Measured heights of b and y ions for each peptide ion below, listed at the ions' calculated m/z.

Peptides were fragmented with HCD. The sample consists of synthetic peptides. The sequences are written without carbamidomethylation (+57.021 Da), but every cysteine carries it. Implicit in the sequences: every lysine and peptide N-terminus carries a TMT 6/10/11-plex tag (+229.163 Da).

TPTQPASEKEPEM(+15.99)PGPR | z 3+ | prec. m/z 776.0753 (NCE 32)
331.2179 68 b1
426.2459 12 y4
529.3184 4 b3
573.2814 12 y5
643.3422 12 y9^2
657.3769 20 b4
699.9033 12 b9^2
751.3795 4 y11^2
754.4297 100 b5
764.4246 64 b10^2
799.3767 16 y7
835.4245 16 y13^2
877.4723 32 b12^2
950.9900 12 b13^2
998.5040 40 y16^2
999.5164 12 b14^2

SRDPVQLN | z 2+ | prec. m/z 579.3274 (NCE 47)
133.0608 83 y1
246.1448 17 y2
317.2022 17 b1
343.1952 38 b4^2
392.7294 48 b5^2
456.7587 100 b6^2
473.3033 34 b2
588.3303 52 b3
685.3831 7 b4
784.4515 38 b5
912.5101 31 b6

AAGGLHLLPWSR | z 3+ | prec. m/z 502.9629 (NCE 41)
175.1190 13 y1
262.1510 5 y2
273.1452 3 y4^2
301.2073 6 b1
368.7188 28 b6^2
372.2444 5 b2
425.2608 3 b7^2
429.2659 8 b3
448.2303 5 y3
486.2874 64 b4
545.2831 50 y4
599.3714 100 b5
658.3671 25 y5
736.4304 5 b6
771.4512 21 y6
908.5101 3 y7

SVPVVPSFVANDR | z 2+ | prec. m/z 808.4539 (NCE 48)
175.1190 36 y1
290.1459 4 y2
317.2022 100 b1
404.1888 2 y3
416.2707 37 b2
475.2259 4 y4
513.3234 5 b3
574.2944 2 y5
612.3918 14 b4
711.4603 5 b5
721.3628 1 y6
808.3948 1 y7
905.4476 4 y8
1200.6372 2 y11

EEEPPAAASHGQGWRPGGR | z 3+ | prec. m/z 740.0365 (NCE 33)
175.1190 16 y1
232.1404 2 y2
289.1619 2 y3
359.2128 24 b1
364.7012 1 y6^2
386.2146 54 y4
393.2119 2 y7^2
457.2412 1 y8^2
485.7519 6 y9^2
488.2554 41 b2
554.2814 9 y10^2
597.7974 5 y11^2
617.2980 100 b3
624.8065 5 b10^2
633.3160 5 y12^2
653.3173 5 b11^2
668.8345 3 y13^2
704.3531 3 y14^2
714.3508 28 b4
717.3466 2 b12^2
745.8573 2 b13^2
752.8795 11 y15^2
785.4165 3 y7
801.4058 53 y16^2
811.4035 2 b5
865.9271 6 y17^2
882.4406 22 b6
913.4751 2 y8
916.9475 3 b15^2
930.4484 6 y18^2
953.4777 48 b7
970.4966 7 y9
1022.4954 8 b18^2
1024.5149 14 b8
1107.5555 2 y10
1111.5469 13 b9
1194.5875 2 y11
1248.6058 7 b10
1265.6246 1 y12
1336.6617 1 y13
1504.7516 2 y15

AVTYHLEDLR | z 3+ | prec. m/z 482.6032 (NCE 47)
175.1190 44 y1
288.2030 100 y2
301.2073 58 b1
400.2757 58 b2
401.2265 2 b5^2
403.2299 5 y3
501.3234 50 b3
532.2725 4 y4
645.3566 8 y5
664.3867 10 b4
782.4155 2 y6